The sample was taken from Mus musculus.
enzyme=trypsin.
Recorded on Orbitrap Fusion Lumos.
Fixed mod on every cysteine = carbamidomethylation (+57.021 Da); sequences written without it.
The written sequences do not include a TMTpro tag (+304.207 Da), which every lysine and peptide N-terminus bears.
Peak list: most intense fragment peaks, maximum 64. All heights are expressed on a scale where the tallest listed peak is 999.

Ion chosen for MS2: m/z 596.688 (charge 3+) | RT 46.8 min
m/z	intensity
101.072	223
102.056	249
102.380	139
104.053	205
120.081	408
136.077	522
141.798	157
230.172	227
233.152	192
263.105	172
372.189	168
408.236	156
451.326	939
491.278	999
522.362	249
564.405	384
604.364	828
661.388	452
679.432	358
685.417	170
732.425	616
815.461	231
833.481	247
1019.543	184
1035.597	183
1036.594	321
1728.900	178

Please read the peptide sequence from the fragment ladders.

The precursor sits at m/z 596.688 with charge 3+, so the neutral mass is 1787.042 Da.

y fragments, read from the C-terminus, starting with one water and one proton (19.018):
y1 451.326: +432.308 = K(+304.21)
y2 564.405: +113.079 = L/I
y3 679.432: +115.027 = D
From: last y ion; to: whole peptide (MH+); difference: 1108.62 = a gap of unknown composition

b ladder, starting at 1.007 for a proton, read from the N-terminus:
b ion 491.278: +490.271 = a gap (could be W, or A + D, or E + G, after taking off the terminal +304.21, in either order)
b ion 604.364: +113.086 = L/I
b ion 732.425: +128.061 = Q
b ion 833.481: +101.056 = T

b 833.481 plus y 679.432 differs from the neutral mass plus two protons by 276.14 = a gap (could be L/I + Y, in either order)

Combined: <490.271>LQT<276.14>DLK. These steps give only the mass of each gap. I and L are not distinguished.

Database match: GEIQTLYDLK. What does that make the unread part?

490.271: [TMTpro]-GE, 490.271 by calculation
276.14: LY, 276.147 by calculation
Whole peptide: calculated 1787.033 Da, measured 1787.042.

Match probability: 99%
Annotation:
101.072 imm. Q
102.056 imm. E
136.077 imm. Y
451.326 y1
491.278 b2
564.405 y2
604.364 b3
679.432 y3
732.425 b4
815.461 b5-H2O
833.481 b5